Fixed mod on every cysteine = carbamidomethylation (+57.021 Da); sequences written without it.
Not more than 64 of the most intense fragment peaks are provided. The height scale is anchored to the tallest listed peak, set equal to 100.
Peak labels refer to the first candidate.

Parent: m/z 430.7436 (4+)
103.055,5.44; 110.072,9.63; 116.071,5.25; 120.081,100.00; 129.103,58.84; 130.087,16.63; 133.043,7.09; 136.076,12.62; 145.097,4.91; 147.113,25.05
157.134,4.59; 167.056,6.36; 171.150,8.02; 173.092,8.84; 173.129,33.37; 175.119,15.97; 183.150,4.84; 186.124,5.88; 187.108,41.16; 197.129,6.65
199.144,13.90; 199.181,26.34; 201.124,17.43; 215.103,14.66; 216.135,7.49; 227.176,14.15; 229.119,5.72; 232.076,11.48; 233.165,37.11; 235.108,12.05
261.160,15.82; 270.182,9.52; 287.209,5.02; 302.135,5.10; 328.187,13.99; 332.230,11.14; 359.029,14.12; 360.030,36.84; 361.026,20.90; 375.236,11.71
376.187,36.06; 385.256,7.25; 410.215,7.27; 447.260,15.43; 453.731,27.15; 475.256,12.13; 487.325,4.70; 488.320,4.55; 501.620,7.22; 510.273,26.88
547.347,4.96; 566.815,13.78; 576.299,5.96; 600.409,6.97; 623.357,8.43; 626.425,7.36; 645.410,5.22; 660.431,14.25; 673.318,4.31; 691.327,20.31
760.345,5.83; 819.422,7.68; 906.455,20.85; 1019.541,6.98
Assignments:
* 120.08 = imm(F)
* 129.10 = y1-H2O
* 187.11 = internal-DV-CO
* 233.17 = a2
* 376.19 = b3
* 173.13 = internal-LS-CO
* 453.73 = y8 2+
* 510.27 = y9 2+
* 199.18 = internal-LL-CO
* 147.11 = y1
* 906.46 = y8
* 691.33 = y6
* 201.12 = internal-LS
* 130.09 = y1-NH3
* 261.16 = b2
* 447.26 = y4
* 215.10 = internal-DV
* 227.18 = internal-LL
* 328.19 = internal-IDV
* 566.82 = y10 2+
* 475.26 = b4
* 332.23 = y3
* 623.36 = y11 2+
* 819.42 = y7
* 216.14 = internal-SK
* 410.22 = y7 2+
* 1019.54 = y9
* 576.30 = y5
* 186.12 = internal-GK
* 229.12 = internal-ID
* 673.32 = y6-H2O
Leading candidate: FIDVLLLSKDEDGKK
Confidence: 99%
Chemical formula: C78H130N18O25
Bond coverage: 12 of 14
Observed mass: 1718.945 Da
Residues the ladder does not order: F1-I2, G13-K14

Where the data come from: The sample was taken from Homo sapiens. The sample: material: bladder tissue; method: LC-MS/MS, Q Exactive HF. The method of fragmentation was HCD.